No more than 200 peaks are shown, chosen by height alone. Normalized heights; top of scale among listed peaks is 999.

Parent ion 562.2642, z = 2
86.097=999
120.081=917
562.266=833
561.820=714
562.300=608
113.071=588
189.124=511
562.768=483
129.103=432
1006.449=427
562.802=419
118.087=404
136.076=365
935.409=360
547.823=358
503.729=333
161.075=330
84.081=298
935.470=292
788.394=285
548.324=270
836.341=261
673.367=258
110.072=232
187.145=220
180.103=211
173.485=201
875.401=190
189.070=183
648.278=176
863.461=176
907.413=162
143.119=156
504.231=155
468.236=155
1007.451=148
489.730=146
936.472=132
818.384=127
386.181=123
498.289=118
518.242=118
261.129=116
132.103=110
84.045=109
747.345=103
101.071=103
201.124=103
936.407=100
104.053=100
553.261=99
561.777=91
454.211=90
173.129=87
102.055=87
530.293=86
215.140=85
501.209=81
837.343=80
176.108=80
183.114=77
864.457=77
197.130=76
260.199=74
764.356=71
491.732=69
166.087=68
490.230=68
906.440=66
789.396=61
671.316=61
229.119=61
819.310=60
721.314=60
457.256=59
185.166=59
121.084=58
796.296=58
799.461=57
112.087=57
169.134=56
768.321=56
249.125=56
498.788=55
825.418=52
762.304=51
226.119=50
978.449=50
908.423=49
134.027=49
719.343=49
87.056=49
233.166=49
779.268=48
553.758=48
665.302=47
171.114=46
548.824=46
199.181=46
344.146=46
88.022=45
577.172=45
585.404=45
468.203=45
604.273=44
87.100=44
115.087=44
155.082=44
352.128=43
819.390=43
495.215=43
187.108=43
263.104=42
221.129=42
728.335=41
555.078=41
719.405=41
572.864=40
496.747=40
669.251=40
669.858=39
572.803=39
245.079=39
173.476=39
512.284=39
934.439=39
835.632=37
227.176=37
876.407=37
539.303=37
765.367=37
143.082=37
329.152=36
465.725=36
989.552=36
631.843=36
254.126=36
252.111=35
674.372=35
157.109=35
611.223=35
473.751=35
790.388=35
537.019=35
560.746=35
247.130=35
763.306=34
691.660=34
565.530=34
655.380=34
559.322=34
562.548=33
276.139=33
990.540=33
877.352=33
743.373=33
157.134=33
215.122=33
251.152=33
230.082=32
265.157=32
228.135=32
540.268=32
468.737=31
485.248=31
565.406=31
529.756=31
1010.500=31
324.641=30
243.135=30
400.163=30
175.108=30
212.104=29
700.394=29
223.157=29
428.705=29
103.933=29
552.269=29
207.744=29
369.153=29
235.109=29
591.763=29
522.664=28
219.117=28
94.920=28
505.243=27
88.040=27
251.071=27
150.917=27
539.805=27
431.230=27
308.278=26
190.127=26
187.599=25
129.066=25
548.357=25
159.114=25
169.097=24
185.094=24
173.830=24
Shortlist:
#1 GMFDNRDVAV (99%)
Cleavages seen: 8 of 9
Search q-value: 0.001
Protein match: Serine/threonine-protein kinase/endoribonuclease IRE1 (ERN1, O75460)
Location: 589-598
Organism: Homo sapiens
Precursor neutral mass: 1122.514 Da
Order taken from the database: G1-M2
Peak annotations: 87.056 (Imm-N), 88.040 (Imm-D), 104.053 (Imm-M), 112.087 (Imm-R-NH3), 118.087 (y1), 120.081 (Imm-F), 121.084 (Imm-F 13C), 161.075 (a2), 171.114 (y2-H2O), 189.070 (b2), 189.124 (y2), 190.127 (y2 13C), 386.181 (int. DNR), 468.203 (b8++), 468.236 (y8++), 468.737 (y8++ 13C), 485.248 (int. NRDV), 495.215 (b9-NH3++), 501.209 (int. DNRD), 503.729 (b9++), 504.231 (b9++ 13C), 553.261 (prec-H2O++), 553.758 (prec-H2O++ 13C), 559.322 (y5), 562.266 (prec++), 562.768 (prec++ 13C), 673.367 (y6), 674.372 (y6 13C), 721.314 (b6), 788.394 (y7), 789.396 (y7 13C), 819.310 (b7-NH3), 836.341 (b7), 837.343 (b7 13C), 907.413 (a8), 908.423 (a8 13C), 935.409 (b8), 935.470 (y8), 936.407 (b8 13C), 936.472 (y8 13C), 978.449 (a9), 1006.449 (b9), 1007.451 (b9 13C)

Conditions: In terms of species, the sample is from Homo sapiens. Protease digestion: not performed. Fragmentation was carried out by HCD, with Orbitrap Fusion as the instrument.